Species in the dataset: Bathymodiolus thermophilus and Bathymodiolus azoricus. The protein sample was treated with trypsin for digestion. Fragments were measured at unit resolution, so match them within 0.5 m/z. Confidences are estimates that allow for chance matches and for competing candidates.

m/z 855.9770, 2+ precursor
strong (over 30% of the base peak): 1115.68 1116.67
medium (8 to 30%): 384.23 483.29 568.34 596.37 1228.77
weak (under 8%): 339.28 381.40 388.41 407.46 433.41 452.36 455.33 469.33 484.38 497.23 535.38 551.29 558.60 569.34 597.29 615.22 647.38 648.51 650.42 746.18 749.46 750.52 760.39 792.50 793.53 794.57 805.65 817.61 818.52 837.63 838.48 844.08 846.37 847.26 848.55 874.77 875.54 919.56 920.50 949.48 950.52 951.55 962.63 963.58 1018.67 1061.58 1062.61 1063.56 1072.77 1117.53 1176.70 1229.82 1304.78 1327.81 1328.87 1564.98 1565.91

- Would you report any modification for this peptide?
  Nope.

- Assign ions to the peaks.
  535.38 = y4, 650.42 = y5 +D, 749.46 = y6 +V, 848.55 = y7 +V, 919.56 = y8 +A, 1115.68 = y10 +PV, 1228.77 = y11 +L, 1327.81 = y12 +V, 746.18 = y13 2+ +Y, 384.23 = b3 +GYY, 483.29 = b4 +V, 596.37 = b5 +L, 792.50 = b7 +PV, 962.63 = b9 +AV, 1061.58 = b10 +V, 1176.70 = b11 +D, 1304.78 = b12 +Q, 1564.98 = b14 +FL, 455.33 = a4, 568.34 = a5, 484.38 = b4 13C, 597.29 = b5 13C, 793.53 = b7 13C, 920.50 = y8 13C, 963.58 = b9 13C, 1062.61 = b10 13C, 1116.67 = y10 13C, 1229.82 = y11 13C, 1328.87 = y12 13C, 1565.91 = b14 13C

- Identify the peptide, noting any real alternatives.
  GYYVLPVAVVDQFLK (0.99)

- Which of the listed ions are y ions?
  y4, y5, y6, y7, y8, y10, y11, y12 and y13.